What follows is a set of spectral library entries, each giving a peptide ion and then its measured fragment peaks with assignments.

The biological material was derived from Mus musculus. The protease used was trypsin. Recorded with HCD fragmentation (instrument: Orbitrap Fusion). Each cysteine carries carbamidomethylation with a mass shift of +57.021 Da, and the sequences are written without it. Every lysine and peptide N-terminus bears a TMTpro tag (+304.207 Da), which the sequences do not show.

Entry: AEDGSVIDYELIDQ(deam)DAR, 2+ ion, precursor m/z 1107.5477
104.964 3
108.946 3
109.218 2
109.288 3
112.586 3
112.690 3
116.221 3
116.782 4
119.012 3
120.080 3
121.078 3
136.076 3 immonium Y
138.055 5
151.029 3
152.056 4
152.596 4
153.667 3
158.093 4 y1-NH3
159.763 4
169.097 9
173.492 16
173.502 100
175.119 17 y1
193.531 4
246.157 39 y2
293.113 4
305.215 9 whole tag
359.078 5
372.134 5
373.220 14
376.251 6 b1
451.322 8
474.265 5
476.847 7
476.895 8
476.934 9
487.731 5
490.228 15 y4
548.375 7
568.924 5
587.356 9
620.324 8 b3
764.375 6 b5
769.464 5
813.519 6
830.669 5
936.474 26
976.526 7 b7
985.569 11
1036.634 5
1091.556 12 b8
1098.533 6 prec-H2O++
1123.527 19 y9
1255.907 5
1307.791 6
1594.767 11 y14
Estimated confidence: 0.98